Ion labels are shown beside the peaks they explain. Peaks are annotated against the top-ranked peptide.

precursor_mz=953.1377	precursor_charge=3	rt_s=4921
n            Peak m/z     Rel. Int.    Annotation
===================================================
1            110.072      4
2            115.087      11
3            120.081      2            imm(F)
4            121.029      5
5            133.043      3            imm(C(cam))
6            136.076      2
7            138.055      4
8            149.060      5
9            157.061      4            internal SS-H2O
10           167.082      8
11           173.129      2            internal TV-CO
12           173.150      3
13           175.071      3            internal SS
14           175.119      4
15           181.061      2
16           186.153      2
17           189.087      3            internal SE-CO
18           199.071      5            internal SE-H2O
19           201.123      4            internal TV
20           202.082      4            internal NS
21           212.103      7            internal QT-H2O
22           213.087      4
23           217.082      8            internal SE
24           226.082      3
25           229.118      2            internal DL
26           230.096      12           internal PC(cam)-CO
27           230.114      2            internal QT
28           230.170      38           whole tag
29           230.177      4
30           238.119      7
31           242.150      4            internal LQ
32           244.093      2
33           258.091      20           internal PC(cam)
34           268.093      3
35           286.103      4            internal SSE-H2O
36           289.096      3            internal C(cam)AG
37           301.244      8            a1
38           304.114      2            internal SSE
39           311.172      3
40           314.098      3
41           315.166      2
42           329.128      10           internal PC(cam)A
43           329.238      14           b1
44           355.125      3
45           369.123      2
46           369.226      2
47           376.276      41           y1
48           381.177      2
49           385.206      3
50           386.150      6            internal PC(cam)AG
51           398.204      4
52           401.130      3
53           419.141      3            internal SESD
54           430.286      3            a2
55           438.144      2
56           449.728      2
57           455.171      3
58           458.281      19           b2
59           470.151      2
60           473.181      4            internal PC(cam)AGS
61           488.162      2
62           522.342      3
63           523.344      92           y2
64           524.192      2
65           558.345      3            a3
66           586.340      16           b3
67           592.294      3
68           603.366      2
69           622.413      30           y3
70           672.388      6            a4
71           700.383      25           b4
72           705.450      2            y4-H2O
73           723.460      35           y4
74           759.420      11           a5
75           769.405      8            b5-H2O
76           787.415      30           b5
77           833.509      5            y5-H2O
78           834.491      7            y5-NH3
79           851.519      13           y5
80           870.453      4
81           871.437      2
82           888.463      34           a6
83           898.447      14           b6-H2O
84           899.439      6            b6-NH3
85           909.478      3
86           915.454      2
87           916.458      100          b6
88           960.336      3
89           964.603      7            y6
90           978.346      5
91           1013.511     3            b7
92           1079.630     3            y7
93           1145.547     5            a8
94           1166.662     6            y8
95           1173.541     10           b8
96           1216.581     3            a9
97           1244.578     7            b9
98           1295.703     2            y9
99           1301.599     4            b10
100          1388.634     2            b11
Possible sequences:
1. (tmt)-VEQNSEPC(cam)AGSSSESDLQTVFK(tmt) (confidence 99%)
Modified residues: a TMT 6/10/11-plex tag on the N-terminus, carbamidomethylation on C8 and a TMT 6/10/11-plex tag on K22 | Precursor mass error: +2.1 ppm | Explained intensity: 84% | Bonds covered: 20 of 21 | Source protein: Putative E3 ubiquitin-protein ligase UBR7 (UBR7, Q8N806)

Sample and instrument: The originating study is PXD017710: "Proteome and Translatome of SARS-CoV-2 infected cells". organism=Homo sapiens. Experimental condition: run type: fraction series; material: cells; fraction: 3. Protease for the digest: trypsin. Instrument: Q Exactive HF; fragmentation: HCD.